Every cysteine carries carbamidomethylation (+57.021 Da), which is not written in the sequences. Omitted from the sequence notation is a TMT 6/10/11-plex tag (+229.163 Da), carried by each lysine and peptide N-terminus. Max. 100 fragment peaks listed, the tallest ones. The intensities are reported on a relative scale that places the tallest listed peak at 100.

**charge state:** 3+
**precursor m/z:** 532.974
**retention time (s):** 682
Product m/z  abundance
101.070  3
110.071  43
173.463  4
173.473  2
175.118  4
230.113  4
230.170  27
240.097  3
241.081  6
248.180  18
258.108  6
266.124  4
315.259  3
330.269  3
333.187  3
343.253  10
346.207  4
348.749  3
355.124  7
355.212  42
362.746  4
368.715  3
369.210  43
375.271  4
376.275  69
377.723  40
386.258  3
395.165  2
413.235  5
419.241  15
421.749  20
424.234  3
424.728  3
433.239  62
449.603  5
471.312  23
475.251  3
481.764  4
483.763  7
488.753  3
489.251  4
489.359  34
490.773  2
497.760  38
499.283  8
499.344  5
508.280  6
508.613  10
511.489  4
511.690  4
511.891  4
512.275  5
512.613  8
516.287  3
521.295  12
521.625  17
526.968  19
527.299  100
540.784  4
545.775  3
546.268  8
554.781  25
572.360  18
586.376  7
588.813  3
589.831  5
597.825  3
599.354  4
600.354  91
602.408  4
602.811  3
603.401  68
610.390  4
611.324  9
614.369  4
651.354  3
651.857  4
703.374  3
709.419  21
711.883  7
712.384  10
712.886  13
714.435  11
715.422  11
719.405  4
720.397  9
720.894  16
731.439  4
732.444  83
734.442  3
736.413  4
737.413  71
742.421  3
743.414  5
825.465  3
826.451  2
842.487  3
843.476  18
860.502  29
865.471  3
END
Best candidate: IQEHQENLK (confidence 99%)
Monoisotopic mass: 1595.9037 Da
Explained intensity: 73%
Backbone bonds with an ion: 8 of 8
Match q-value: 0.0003
Source protein: Structural maintenance of chromosomes protein (CTHT_0066330, G0SGH3)
Protein's organism: Chaetomium thermophilum
Observed mass: 1595.900 Da
Order taken from the database: none
Peak assignments: 101.070 (immonium Q), 110.071 (immonium H), 230.113 (QE-CO internal), 230.170 (intact tag), 240.097 (QE-H2O internal), 258.108 (QE internal), 266.124 (HQ internal), 315.259 (a1), 343.253 (b1), 369.210 (b4++), 376.275 (y1), 395.165 (QEH internal), 421.749 (y5-H2O++), 424.234 (b5-H2O++), 424.728 (b5-NH3++), 433.239 (b5++), 471.312 (b2), 488.753 (b6-H2O++), 489.251 (b6-NH3++), 489.359 (y2), 490.773 (y6-NH3++), 497.760 (b6++), 499.283 (y6++), 526.968 (prec-H2O+++), 527.299 (prec-NH3+++), 545.775 (b7-H2O++), 546.268 (b7-NH3++), 554.781 (b7++), 572.360 (a3), 586.376 (y3-NH3), 600.354 (b3), 602.811 (b8-NH3++), 603.401 (y3), 611.324 (b8++), 709.419 (a4), 714.435 (y4-H2O), 715.422 (y4-NH3), 719.405 (b4-H2O), 732.444 (y4), 737.413 (b4), 842.487 (y5-H2O), 843.476 (y5-NH3), 860.502 (y5), 865.471 (b5)

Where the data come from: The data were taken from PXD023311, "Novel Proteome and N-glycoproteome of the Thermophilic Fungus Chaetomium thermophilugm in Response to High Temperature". The specimen is from Thermochaetoides thermophila. Digestion protease: trypsin. Instrument: Q Exactive Plus, HCD.